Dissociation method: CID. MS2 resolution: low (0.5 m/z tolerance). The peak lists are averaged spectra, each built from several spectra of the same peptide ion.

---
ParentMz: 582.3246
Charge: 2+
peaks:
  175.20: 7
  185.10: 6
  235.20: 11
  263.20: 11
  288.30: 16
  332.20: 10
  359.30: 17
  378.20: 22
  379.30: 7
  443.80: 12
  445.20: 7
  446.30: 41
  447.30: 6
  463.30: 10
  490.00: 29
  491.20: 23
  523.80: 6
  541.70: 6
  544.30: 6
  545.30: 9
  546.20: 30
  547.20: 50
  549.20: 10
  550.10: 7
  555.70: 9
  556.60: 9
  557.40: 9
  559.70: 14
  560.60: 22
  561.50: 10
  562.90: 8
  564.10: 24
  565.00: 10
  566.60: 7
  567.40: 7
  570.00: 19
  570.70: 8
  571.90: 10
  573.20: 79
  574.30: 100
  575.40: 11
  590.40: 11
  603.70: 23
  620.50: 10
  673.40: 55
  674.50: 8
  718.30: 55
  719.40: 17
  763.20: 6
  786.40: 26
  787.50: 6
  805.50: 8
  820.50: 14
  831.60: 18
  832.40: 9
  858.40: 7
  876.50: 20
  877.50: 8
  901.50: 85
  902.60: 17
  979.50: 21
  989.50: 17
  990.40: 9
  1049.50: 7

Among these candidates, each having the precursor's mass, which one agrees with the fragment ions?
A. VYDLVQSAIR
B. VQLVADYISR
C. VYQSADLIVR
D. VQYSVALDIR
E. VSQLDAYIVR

A, sequence VYDLVQSAIR. Number of matched b and y ions: 16 for A, 3 for B, 5 for C, 4 for D and 3 for E.

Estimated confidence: secure, 99%
Fragment matches: 574.30 = y5+, 901.50 = y8+, 573.20 = prec-H2O++, 673.40 = y6+, 718.30 = b6+, 446.30 = y4+, 786.40 = y7+, 491.20 = b4+, 378.20 = b3+, 876.50 = b8+, 359.30 = y3+, 902.60 = y8+ 13C, 719.40 = b6+ 13C, 989.50 = b9+, 288.30 = y2+, 235.20 = a2+, 575.40 = y5+ 13C, 590.40 = b5+, 263.20 = b2+, 463.30 = a4+, 990.40 = b9+ 13C, 805.50 = b7+, 674.50 = y6+ 13C, 877.50 = b8+ 13C, 379.30 = b3+ 13C, 858.40 = b8-H2O+, 175.20 = y1+, 447.30 = y4+ 13C, 523.80 = y9-H2O++